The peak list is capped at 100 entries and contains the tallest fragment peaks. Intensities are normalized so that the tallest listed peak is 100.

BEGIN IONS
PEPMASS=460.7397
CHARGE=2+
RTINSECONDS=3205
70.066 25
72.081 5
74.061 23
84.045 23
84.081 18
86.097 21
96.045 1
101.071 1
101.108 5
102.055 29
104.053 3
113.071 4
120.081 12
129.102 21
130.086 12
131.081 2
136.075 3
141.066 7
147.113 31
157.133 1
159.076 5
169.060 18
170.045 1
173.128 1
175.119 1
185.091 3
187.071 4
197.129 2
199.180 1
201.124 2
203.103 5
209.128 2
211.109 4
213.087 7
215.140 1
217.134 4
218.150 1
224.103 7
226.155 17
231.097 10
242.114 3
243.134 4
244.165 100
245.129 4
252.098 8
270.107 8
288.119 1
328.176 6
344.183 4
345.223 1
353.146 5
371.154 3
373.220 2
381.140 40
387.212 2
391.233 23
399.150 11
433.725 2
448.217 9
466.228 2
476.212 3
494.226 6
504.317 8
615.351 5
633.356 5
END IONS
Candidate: EGTELFPK
Estimated probability: 99%
Formula: C42H65N9O14 | Mass error: -0.3 ppm | Matched intensity: 77% | Bond coverage: 6 of 7 | Neutral mass: 919.465 Da
Matched peaks: P immonium (70.066) | T immonium (74.061) | E-H2O immonium (84.045) | K-NH3 immonium (84.081) | L/I immonium (86.097) | K immonium (101.108) | a1 (102.055) | F immonium (120.081) | y1-H2O (129.102) | y1-NH3 (130.086) | y1 (147.113) | a2 (159.076) | b2-H2O (169.060) | b2 (187.071) | internal-TE-CO (203.103) | internal-TE-H2O (213.087) | internal-EL-CO (215.140) | internal-FP-CO (217.134) | y2-H2O (226.155) | internal-TE (231.097) | internal-EL (243.134) | y2 (244.165) | internal-FP (245.129) | b3-H2O (270.107) | b3 (288.119) | internal-TEL (344.183) | y3-H2O (373.220) | y7-H2O++ (387.212) | y3 (391.233) | b4-H2O (399.150) | y4 (504.317) | y5-H2O (615.351) | y5 (633.356)

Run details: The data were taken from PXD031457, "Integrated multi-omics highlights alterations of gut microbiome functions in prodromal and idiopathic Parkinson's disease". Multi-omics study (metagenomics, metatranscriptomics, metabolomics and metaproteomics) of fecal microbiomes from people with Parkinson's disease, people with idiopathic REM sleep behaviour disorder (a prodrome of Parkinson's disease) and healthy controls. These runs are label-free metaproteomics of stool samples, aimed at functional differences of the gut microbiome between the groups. Recorded for this sample: organism: human gut metagenome; material: feces; clinical group: idiopathic REM sleep behaviour disorder. The proteins were cleaved with trypsin. The instrument was Q Exactive HF.